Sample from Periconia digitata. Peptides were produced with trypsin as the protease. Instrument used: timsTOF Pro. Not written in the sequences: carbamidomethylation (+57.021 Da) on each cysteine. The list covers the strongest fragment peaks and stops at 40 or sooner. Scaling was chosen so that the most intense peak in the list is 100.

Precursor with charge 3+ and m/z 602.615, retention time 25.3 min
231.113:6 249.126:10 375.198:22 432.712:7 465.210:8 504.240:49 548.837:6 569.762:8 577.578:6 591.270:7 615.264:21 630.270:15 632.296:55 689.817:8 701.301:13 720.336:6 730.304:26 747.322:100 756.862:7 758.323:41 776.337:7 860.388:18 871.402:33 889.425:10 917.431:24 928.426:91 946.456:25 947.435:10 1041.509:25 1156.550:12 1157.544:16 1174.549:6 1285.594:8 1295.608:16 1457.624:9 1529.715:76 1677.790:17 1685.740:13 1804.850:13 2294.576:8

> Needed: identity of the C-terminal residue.
The residue is arginine (R).

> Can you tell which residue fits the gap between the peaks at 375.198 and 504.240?
With a residue mass of 129.043, glutamate (E) matches the gap of 129.042.

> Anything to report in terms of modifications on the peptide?
No.

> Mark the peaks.
249.126 is a2 | 375.198 is y3 | 504.240 is y4 | 615.264 is y5-NH3 | 630.270 is b5-H2O | 632.296 is y5 | 701.301 is b6-H2O | 730.304 is y6-NH3 | 747.322 is y6 | 756.862 is y14-NH3(2+) | 758.323 is b7-H2O | 776.337 is b7 | 871.402 is b8-H2O | 889.425 is b8 | 917.431 is y8 | 928.426 is b9-H2O | 946.456 is b9 | 1041.509 is b10-H2O | 1156.550 is b11-H2O | 1157.544 is b11-H2O isotope | 1174.549 is b11 | 1285.594 is b12-NH3 | 1295.608 is y12 | 1529.715 is y14

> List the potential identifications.
  EFAYHAGLGLDQEAER 99%

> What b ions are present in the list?
b7, b8, b9 and b11.